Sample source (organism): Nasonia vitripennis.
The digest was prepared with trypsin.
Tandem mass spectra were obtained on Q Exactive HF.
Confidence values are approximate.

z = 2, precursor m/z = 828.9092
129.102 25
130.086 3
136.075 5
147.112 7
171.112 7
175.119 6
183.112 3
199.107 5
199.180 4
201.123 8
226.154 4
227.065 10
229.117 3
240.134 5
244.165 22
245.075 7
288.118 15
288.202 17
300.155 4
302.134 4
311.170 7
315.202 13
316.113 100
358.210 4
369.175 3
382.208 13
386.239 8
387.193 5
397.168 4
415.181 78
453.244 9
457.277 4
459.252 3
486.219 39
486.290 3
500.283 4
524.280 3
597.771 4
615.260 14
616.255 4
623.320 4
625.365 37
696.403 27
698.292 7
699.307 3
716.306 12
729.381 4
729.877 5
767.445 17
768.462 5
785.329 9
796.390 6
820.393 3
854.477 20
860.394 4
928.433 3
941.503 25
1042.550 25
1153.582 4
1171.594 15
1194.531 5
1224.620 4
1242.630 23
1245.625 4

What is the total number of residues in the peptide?
18 residues long.

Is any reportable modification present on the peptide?
Yes, list acetylation on the N-terminus.

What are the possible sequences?
[Acetyl]-SDAVAETSSAAPAAAAPK
Confidence in the match: very strong

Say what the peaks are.
ion	m/z
b(3)	316.113
b(4)	415.181
b(5)	486.219
y(7)	625.365
y(8)	696.403
y(12)	1042.550
y(1)-H2O	129.102
y(11)	941.503
y(14)	1242.630
y(2)	244.165
y(10)	854.477
y(9)	767.445
a(3)	288.118
y(13)	1171.594
b(6)	615.260
internal PAAAA	382.208
y(3)	315.202
b(7)	716.306
b(2)-H2O	227.065
b(8)-H2O	785.329
y(4)	386.239
y(1)	147.112
b(7)-H2O	698.292
internal AV	171.112
internal AAPA	311.170
b(2)	245.075
internal AAP	240.134
y(14)-H2O	1224.620
y(5)	457.277
y(2)-H2O	226.154
b(4)-H2O	397.168
internal AET	302.134
y(13)-H2O	1153.582
internal VAE	300.155
y(1)-NH3	130.086
precursor-NH3++	820.393

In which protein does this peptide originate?
H15 domain-containing protein (A0A7M7LNX1), residues 2 to 19.

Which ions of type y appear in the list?
y1, y2, y3, y4, y5, y7, y8, y9, y10, y11, y12, y13 and y14.

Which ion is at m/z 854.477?
What appears at m/z 854.477 is y(10), namely the last 10 residues (SAAPAAAAPK), charge 1+.

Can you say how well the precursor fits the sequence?
Error +2.2 ppm vs. calculated m/z 828.9074.